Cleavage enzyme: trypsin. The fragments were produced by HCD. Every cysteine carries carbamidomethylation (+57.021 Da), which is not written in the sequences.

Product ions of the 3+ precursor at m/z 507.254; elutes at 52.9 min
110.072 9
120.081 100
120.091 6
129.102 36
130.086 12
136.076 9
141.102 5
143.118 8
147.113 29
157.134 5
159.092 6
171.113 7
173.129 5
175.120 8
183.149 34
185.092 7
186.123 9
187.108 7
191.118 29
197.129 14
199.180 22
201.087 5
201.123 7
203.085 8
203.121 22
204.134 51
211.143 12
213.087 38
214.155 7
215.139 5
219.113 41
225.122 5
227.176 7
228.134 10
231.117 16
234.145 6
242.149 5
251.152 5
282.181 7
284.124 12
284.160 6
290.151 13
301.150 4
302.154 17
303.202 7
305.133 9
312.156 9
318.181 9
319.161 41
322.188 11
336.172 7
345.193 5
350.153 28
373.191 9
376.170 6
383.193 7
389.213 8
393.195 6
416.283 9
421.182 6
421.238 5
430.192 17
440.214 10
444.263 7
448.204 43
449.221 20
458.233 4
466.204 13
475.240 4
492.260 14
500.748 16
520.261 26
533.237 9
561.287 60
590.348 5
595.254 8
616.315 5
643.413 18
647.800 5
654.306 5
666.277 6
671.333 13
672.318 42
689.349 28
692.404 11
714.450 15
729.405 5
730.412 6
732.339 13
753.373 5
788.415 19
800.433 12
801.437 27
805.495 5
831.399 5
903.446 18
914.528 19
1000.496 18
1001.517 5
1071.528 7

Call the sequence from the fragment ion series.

Neutral precursor mass: 1518.740 Da, from m/z 507.254 at charge 3+.

y series, read from the C-terminus, starting from water plus a proton (19.018):
y1 147.113: +128.095 = K
y2 204.134: +57.021 = G
y3 319.161: +115.027 = D
y4 448.204: +129.043 = E
y5 561.287: +113.083 = L/I
y6 689.349: +128.062 = Q
y7 788.415: +99.066 = V
y8 903.446: +115.031 = D
y9 1000.496: +97.050 = P
y10 1071.528: +71.032 = A
Step from the last y ion to MH+: 448.22 = a gap, left open

b ladder (N-terminus first), start = proton (1.007):
b2 219.113: +218.106 = a gap that may be A + F (this step gives no order)
b3 350.153: +131.040 = M
b4 449.221: +99.068 = V
b5 520.261: +71.040 = A
b7 732.339: +212.078 = a gap that may be D + P (this step gives no order)
b8 831.399: +99.060 = V

Together the steps give [gap 218.106]MVAPDVQLEDGK, with each open stretch written as its mass. Read L as L or I.

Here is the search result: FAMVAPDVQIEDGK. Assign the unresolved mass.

218.106 Da is FA, whose residues add up to 218.106.
Total: 1518.739 Da calculated, 1518.740 Da from the precursor.

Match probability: 99%
Annotation: 120.081: F immonium, 129.102: y1-18, 130.086: y1-17, 143.118: int(VA-28), 147.113: y1, 171.113: int(VA), 185.092: int(PD-28), 186.123: y2-18, 187.108: y2-17, 191.118: a2, 203.085: int(AM), 203.121: int(MV-28), 204.134: y2, 213.087: int(PD), 214.155: int(QI-28), 219.113: b2, 228.134: int(VQ), 231.117: int(MV), 242.149: int(QI), 284.124: int(APD), 301.150: y3-18, 302.154: int(AMV), 312.156: int(PDV), 319.161: y3, 336.172: y6-18(2+), 350.153: b3, 373.191: int(AMVA), 383.193: int(VAPD), 430.192: y4-18, 440.214: int(PDVQ), 448.204: y4, 449.221: b4, 458.233: y13(3+), 500.748: y9(2+), 520.261: b5, 561.287: y5, 671.333: y6-18, 672.318: y6-17, 689.349: y6, 732.339: b7, 788.415: y7, 831.399: b8, 903.446: y8, 1000.496: y9, 1071.528: y10
Further peaks fit a co-eluting peptide: LLIHQSLAGGIIGVK (3+), giving 227.176: b2, 303.202: y3, 416.283: y4, 643.413: y7, 714.450: y8, 805.495: b7